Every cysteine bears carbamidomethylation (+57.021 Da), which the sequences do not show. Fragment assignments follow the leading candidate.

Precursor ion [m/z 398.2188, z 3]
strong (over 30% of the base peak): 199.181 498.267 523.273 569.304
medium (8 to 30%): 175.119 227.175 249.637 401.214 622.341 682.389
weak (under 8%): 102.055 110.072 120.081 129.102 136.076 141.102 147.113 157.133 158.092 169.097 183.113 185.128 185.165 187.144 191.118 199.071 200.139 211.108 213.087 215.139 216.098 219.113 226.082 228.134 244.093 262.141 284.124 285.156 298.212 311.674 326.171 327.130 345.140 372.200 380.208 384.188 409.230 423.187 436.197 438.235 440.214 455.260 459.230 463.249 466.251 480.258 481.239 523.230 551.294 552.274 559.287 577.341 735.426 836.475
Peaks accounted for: 523.273 y5 | 175.119 y1 | 622.341 y6 | 735.426 y7 | 836.475 y8 | 327.130 int(NET-H2O) | 466.251 y4 | 311.674 y6++ | 228.134 b2 | 102.055 imm. E | 211.108 b2-NH3 | 262.141 y5++ | 200.139 a2 | 345.140 int(NET) | 440.214 b4-H2O | 110.072 imm. H | 409.230 y3 | 158.092 y1-NH3
Top hit: INETLVGGPHR
Posterior probability: 0.99
Calculated mass: 1191.6360 Da
Explained intensity: 23%
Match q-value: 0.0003
Order not shown by the fragments: I1-N2, P9-H10
Probably mixed in: IIAPPER/2 at m/z 398.24, with 227.175 b2 | 298.212 b3 | 401.214 y3 | 498.267 y4 | 569.304 y5 | 682.389 y6

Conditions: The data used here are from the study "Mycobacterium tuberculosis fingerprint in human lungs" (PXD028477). Organisms in this study: Homo sapiens and Mycobacterium tuberculosis H37Rv. Experimental condition: material: exhaled breath condensate; extract: total protein, trypsin digest. Proteins were digested with trypsin. Spectrometer: Q Exactive HF-X.